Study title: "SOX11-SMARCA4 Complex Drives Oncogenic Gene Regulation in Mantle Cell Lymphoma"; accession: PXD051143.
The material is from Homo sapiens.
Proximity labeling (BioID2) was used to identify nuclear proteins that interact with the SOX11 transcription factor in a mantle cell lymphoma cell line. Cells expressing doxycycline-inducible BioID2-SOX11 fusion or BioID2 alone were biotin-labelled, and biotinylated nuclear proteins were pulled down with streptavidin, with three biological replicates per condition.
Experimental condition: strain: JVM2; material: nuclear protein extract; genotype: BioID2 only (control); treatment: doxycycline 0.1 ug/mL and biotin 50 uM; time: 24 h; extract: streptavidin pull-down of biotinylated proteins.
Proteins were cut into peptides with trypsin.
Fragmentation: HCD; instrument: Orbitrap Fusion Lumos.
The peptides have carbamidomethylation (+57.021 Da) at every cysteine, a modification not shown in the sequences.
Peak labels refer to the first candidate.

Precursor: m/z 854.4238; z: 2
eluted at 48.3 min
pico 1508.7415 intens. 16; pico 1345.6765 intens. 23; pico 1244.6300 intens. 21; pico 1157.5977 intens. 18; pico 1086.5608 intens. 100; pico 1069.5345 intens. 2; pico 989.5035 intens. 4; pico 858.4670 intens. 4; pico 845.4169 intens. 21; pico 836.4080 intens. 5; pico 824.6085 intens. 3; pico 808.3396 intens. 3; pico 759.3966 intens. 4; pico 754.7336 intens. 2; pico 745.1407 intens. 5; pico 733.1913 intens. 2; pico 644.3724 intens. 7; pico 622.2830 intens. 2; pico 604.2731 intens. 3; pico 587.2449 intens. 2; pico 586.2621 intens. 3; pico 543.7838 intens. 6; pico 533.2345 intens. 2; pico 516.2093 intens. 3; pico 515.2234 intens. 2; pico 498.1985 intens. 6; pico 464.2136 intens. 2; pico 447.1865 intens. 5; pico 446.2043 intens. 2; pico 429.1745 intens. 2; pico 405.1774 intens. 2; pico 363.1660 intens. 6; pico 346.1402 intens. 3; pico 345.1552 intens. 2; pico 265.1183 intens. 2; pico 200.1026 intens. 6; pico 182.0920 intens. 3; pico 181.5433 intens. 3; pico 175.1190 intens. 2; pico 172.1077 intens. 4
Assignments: 175.1190 -> y1+, 644.3724 -> y5+, 759.3966 -> y6+, 858.4670 -> y7+, 989.5035 -> y8+, 1086.5608 -> y9+, 543.7838 -> y9++, 1157.5977 -> y10+, 1244.6300 -> y11+, 1345.6765 -> y12+, 1508.7415 -> y13+, 200.1026 -> b2+, 363.1660 -> b3+, 464.2136 -> b4+, 622.2830 -> b6+, 1069.5345 -> y9-NH3+, 182.0920 -> b2-H2O+, 345.1552 -> b3-H2O+, 346.1402 -> b3-NH3+, 446.2043 -> b4-H2O+, 447.1865 -> b4-NH3+, 533.2345 -> b5-H2O+, 604.2731 -> b6-H2O+, 172.1077 -> a2+, 845.4169 -> prec-H2O++, 265.1183 -> internal YT
Possible sequences:
#1 QAYTSAPMVDNELLR (99%)
Modifications: none | Molecular formula: C73H118N20O25S | Error: +1.9 ppm | Cleavages seen: 10 of 14 | Species: Homo sapiens | Measured neutral mass: 1706.833 Da